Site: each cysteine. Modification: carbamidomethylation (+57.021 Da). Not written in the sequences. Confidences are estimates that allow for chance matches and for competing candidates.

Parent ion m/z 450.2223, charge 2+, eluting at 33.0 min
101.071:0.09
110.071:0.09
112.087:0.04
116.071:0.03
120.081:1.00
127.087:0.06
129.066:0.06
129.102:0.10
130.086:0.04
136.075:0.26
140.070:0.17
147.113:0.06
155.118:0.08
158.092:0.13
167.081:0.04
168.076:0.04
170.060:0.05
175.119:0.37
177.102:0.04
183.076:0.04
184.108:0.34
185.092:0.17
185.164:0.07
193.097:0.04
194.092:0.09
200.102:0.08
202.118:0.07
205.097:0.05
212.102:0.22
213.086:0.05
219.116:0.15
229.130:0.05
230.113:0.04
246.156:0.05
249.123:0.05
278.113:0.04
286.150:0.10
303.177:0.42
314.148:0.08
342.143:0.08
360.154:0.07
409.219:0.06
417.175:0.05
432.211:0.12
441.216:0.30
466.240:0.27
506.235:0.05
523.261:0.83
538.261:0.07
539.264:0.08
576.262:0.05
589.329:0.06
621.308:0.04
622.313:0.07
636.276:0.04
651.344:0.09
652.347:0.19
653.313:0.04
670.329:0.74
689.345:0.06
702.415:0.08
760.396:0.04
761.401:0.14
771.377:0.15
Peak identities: y1 (175.119) | y2 (246.156) | y3 (303.177) | y4 (466.240) | y5 (523.261) | y6 (670.329) | y7 (771.377) | b2 (230.113) | y1-NH3 (158.092) | y2-NH3 (229.130) | y3-NH3 (286.150) | y5-NH3 (506.235) | b2-H2O (212.102) | b2-NH3 (213.086) | b3-NH3 (360.154) | b4-NH3 (417.175) | b6-H2O (636.276) | a1 (101.071) | a2 (202.118) | p-H2O²⁺ (441.216) | int(GA) (129.066) | int(FG-CO) (177.102) | int(FG) (205.097) | int(TF) (249.123) | int(GYG) (278.113) | Imm-R-NH3 (112.087) | Imm-F (120.081) | Imm-Y (136.075)
Rank 1: QTFGYGAR
Assignment confidence: high, 99%
Elemental formula: C40H58N12O12 | Protein match: Activator of 90 kDa heat shock protein ATPase homolog 1 (AHSA1, O95433) | Residues: 329-336 | Organism: Homo sapiens | Observed mass: 898.430 Da

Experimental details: This sample is of Homo sapiens origin. The protease here was trypsin. MS/MS on Q Exactive Plus, fragmentation by HCD.